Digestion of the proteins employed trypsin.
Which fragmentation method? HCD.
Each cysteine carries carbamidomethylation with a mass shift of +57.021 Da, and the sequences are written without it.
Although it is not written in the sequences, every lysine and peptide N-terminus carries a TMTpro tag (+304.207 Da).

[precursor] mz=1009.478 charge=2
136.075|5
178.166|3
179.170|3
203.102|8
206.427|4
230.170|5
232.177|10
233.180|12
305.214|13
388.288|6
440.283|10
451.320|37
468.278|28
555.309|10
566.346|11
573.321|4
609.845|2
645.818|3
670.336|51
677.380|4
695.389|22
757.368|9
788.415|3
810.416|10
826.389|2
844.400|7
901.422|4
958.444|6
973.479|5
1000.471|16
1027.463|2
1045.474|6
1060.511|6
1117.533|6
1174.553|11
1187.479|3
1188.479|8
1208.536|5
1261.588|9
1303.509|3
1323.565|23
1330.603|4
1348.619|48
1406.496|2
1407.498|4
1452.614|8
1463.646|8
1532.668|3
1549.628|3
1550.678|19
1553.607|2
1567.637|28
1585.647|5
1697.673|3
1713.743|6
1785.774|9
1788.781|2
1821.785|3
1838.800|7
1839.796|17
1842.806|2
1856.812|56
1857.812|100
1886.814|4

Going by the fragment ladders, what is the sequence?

The uncharged mass of the precursor at m/z 1009.478 (2+) is 2016.941 Da.

y series (read from the C-terminus; start 19.018, water plus a proton):
y1 451.320: +432.302 = K(+304.21)
y2 566.346: +115.026 = D
y3 695.389: +129.043 = E
y4 810.416: +115.027 = D
y5 973.479: +163.063 = Y
y6 1060.511: +87.032 = S
y7 1117.533: +57.022 = G
y8 1174.553: +57.020 = G
y9 1261.588: +87.035 = S
y10 1348.619: +87.031 = S
y11 1463.646: +115.027 = tentatively D
y12 1550.678: +87.032 = S
The gap from the last y ion to the whole peptide (MH+) is 467.27, which corresponds to Y with the terminal +304.21

The b series goes from the N-terminus, and its starting value is a proton (1.007):
b1 468.278: +467.271 = Y with the terminal +304.21
b2 555.309: +87.031 = S
b3 670.336: +115.027 = tentatively D
b4 757.368: +87.032 = S
b5 844.400: +87.032 = S
b6 901.422: +57.022 = G
b7 958.444: +57.022 = G
b8 1045.474: +87.030 = S
b9 1208.536: +163.062 = Y
b10 1323.565: +115.029 = D
b11 1452.614: +129.049 = E
b12 1567.637: +115.023 = D
Gap between the last b ion and the whole peptide (MH+, less water): 432.30 = K(+304.21)

That gives YS<115.027>SSGGSYDEDK; these steps do not settle the rest.

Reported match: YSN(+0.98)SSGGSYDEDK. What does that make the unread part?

- N(+0.98): calculated 115.027, observed 115.027
Total: 2016.941 Da calculated, 2016.941 Da from the precursor.

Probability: 0.99
Ion assignments:
m/z 670.336: b3
m/z 1348.619: y10
m/z 451.320: y1
m/z 1567.637: b12
m/z 468.278: b1
m/z 1323.565: b10
m/z 695.389: y3
m/z 1550.678: y12
m/z 1000.471: prec-H2O 2+
m/z 305.214: intact tag
m/z 566.346: y2
m/z 1174.553: y8
m/z 555.309: b2
m/z 440.283: a1
m/z 810.416: y4
m/z 757.368: b4
m/z 1261.588: y9
m/z 1463.646: y11
m/z 1452.614: b11
m/z 844.400: b5
m/z 1045.474: b8
m/z 1117.533: y7
m/z 958.444: b7
m/z 1060.511: y6
m/z 973.479: y5
m/z 1208.536: b9
m/z 136.075: Y immonium
m/z 901.422: b6
m/z 1330.603: y10-H2O
m/z 677.380: y3-H2O
m/z 1532.668: y12-H2O
m/z 1549.628: b12-H2O
m/z 1027.463: b8-H2O
m/z 826.389: b5-H2O